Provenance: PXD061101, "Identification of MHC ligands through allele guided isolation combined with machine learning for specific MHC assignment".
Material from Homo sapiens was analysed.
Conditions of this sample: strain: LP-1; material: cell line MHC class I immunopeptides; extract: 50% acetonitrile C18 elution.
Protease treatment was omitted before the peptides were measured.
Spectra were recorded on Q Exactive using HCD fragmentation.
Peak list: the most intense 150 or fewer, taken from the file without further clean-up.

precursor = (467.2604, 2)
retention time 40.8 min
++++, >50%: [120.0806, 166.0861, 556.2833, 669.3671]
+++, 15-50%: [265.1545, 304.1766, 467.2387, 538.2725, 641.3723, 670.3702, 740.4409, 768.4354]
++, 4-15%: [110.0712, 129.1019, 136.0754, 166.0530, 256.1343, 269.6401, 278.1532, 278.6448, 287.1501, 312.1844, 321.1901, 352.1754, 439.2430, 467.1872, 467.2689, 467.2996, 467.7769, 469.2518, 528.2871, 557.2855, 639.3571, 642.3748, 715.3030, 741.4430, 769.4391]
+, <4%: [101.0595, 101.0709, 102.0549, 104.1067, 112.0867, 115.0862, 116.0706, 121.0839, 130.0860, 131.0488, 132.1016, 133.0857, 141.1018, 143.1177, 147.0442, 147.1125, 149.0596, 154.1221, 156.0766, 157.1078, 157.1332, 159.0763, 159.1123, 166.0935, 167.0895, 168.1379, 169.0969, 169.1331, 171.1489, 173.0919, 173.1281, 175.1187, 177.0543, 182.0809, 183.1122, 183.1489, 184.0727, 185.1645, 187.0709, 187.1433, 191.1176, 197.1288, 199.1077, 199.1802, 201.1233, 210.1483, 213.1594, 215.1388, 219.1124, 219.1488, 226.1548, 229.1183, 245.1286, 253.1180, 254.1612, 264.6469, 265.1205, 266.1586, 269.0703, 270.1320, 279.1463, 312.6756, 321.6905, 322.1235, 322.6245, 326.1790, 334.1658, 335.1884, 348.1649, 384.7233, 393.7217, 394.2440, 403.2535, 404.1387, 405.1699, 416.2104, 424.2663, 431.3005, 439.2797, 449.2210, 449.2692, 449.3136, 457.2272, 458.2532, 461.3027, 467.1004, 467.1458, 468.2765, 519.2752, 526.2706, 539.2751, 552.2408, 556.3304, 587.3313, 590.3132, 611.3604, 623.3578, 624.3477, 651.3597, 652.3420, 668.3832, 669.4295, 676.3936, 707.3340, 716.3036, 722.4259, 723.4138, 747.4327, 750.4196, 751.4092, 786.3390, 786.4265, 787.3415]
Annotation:
166.0861: y1
265.1545: y2
254.1612: b2
469.2518: b4
556.2833: b5
278.6448: b5^2+
669.3671: b6
335.1884: b6^2+
768.4354: b7
384.7233: b7^2+
538.2725: b5-H2O
269.6401: b5-H2O^2+
270.1320: b5-NH3^2+
651.3597: b6-H2O
652.3420: b6-NH3
326.1790: b6-H2O^2+
750.4196: b7-H2O
751.4092: b7-NH3
528.2871: a5
641.3723: a6
740.4409: a7
458.2532: parent-H2O^2+
173.1281: internal SI-CO
183.1122: internal SI-H2O
185.1645: internal IV-CO
199.1077: internal PT
201.1233: internal SI
213.1594: internal IV
416.2104: internal TNSI
112.0867: imm R-NH3
120.0806: imm F
121.0839: imm F isotope
167.0895: y1 isotope
266.1586: y2 isotope
279.1463: b5^2+ isotope
539.2751: b5-H2O isotope
557.2855: b5 isotope
642.3748: a6 isotope
670.3702: b6 isotope
741.4430: a7 isotope
769.4391: b7 isotope
Proposed peptide: RPTNSIVF
Conf.: confident, 98%
Competing matches: nothing close
Modifications: none; Chemical formula: C42H68N12O12; Theoretical neutral mass: 932.5080 Da; Precursor mass error: -1.8 ppm; Explained intensity: 67%; Backbone bonds with an ion: 5 of 7; Protein's organism: Homo sapiens; Stretches of unproven order: R1-P2, T3-N4